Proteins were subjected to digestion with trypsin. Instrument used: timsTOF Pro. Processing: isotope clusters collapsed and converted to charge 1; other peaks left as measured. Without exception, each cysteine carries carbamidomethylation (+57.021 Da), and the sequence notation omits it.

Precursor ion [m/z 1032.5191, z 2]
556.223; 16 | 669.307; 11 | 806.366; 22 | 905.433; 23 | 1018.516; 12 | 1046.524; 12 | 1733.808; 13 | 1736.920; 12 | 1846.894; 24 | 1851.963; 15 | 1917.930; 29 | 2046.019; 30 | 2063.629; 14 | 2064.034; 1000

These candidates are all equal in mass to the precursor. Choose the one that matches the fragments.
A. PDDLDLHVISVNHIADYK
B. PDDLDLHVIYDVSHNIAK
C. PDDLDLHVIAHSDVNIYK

B
Matched b and y ions stand at 9 for A, 11 for B and 9 for C.

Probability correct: 99%
Fragment annotation: 556.22: b5; 669.31: b6; 806.37: b7; 905.43: b8; 1018.52: b9; 1046.52: y9; 1733.81: b15; 1736.92: y15; 1846.89: b16; 1851.96: y16; 1917.93: b17; 2064.03: p